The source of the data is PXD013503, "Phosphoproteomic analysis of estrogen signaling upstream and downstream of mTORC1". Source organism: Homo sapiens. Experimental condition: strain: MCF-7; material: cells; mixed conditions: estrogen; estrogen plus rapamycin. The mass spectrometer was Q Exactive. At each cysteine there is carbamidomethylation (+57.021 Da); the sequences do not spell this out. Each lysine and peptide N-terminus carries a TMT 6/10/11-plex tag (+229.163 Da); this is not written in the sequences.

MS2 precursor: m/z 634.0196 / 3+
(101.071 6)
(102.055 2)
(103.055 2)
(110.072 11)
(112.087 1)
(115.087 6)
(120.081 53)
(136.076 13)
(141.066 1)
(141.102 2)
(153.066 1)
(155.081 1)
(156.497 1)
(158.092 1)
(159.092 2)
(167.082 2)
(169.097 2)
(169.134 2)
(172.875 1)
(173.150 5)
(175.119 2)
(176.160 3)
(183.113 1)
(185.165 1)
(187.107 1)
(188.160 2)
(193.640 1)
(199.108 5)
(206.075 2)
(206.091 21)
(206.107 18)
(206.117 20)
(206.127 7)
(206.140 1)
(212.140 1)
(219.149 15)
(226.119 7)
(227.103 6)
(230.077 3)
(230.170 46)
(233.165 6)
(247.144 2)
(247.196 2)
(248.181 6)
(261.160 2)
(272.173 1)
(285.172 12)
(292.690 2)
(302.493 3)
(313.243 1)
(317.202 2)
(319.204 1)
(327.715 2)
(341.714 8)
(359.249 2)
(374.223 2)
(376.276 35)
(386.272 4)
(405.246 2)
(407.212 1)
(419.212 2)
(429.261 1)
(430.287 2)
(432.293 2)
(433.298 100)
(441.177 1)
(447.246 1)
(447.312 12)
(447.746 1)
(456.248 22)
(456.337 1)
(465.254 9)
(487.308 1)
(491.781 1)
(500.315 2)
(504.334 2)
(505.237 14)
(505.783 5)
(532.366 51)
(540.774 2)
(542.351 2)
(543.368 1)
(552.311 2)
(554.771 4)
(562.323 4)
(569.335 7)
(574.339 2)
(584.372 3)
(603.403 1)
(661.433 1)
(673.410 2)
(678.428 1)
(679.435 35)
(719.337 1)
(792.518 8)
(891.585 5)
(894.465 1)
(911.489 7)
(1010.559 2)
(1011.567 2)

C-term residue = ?
The residue is lysine (K).

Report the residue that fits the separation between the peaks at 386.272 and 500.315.
The gap amounts to 114.043; the matching residue is asparagine (N) at residue mass 114.043.

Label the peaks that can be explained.
376.28 y1; 433.30 y2; 532.37 y3; 679.44 y4; 792.52 y5; 891.59 y6; 386.27 b1; 193.64 b1++; 500.32 b2; 419.21 b5++; 505.24 b7++; 554.77 b8++; 359.25 y1-NH3; 661.43 y4-H2O; 569.34 b3-H3PO4; 285.17 b3-H3PO4++; 341.71 b4-H3PO4++; 911.49 b7-H3PO4; 456.25 b7-H3PO4++; 1010.56 b8-H3PO4; 505.78 b8-H3PO4++; 562.32 b9-H3PO4++; 219.15 FV-CO internal; 230.08 GGD internal; 233.17 LF-CO internal; 247.14 FV internal; 261.16 LF internal; 112.09 imm. R-NH3; 120.08 imm. F; 230.17 cleaved tag; 1011.57 b8-H3PO4 isotope

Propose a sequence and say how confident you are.
RNS[Phospho]LGGDVLFVGK
Probability correct: 99%
Also possible: -

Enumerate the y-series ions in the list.
y1, y2, y3, y4, y5 and y6.

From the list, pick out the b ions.
b1, b2, b5, b7 and b8.

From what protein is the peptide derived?
5'-3' exoribonuclease 2 (XRN2, Q9H0D6), residues 676 to 688.